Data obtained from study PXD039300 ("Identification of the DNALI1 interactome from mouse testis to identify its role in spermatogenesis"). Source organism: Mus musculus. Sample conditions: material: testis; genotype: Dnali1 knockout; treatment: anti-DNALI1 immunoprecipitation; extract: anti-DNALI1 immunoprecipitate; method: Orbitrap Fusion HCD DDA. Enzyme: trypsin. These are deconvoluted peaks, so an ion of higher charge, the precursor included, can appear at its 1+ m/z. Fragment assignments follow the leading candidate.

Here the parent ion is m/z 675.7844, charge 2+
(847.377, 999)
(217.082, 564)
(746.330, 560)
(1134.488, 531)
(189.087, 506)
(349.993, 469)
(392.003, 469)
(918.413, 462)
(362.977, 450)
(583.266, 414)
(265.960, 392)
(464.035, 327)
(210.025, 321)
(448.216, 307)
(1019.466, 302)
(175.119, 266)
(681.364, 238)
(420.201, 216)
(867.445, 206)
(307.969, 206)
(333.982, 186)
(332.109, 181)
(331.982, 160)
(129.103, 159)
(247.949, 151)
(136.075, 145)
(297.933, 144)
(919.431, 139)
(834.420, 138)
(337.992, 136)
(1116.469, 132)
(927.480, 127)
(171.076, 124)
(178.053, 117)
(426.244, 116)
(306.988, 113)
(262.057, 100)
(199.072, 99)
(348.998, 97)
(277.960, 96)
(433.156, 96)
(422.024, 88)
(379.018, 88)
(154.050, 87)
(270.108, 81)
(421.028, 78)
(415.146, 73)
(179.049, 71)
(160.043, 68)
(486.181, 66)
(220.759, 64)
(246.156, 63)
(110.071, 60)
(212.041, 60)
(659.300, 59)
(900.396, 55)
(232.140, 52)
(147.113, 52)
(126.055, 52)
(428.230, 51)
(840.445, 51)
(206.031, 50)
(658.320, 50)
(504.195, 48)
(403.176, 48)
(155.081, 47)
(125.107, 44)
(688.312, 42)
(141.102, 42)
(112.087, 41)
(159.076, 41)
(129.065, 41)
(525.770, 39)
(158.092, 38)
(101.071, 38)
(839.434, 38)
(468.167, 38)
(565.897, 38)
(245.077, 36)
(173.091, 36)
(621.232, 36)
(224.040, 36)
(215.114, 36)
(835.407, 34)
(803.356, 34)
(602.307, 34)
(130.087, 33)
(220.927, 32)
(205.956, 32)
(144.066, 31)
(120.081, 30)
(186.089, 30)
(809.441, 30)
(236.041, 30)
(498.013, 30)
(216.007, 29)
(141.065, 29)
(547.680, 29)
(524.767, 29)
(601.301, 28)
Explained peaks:
R-NH3 immonium: 112.087
Y immonium: 136.075
internal TA-H2O: 155.081
y1-NH3: 158.092
internal TA: 173.091
y1: 175.119
a2: 189.087
b2-H2O: 199.072
b2: 217.082
internal ED: 245.077
y2: 246.156
b3: 332.109
y3-NH3: 403.176
b4-H2O: 415.146
y3: 420.201
b4: 433.156
b5-H2O: 486.181
b5: 504.195
y4: 583.266
y5: 746.330
y6: 847.377
y7-H2O: 900.396
y7: 918.413
y8: 1019.466
y9-H2O: 1116.469
y9: 1134.488
Matches:
#1 SEDTATYYC[+71.0371]AR (90%)
Chemical formula: C56H83N15O22S
Theoretical neutral mass: 1349.5558 Da
Explained intensity: 44%
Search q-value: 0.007
Order not fixed by the main ion series: S1-E2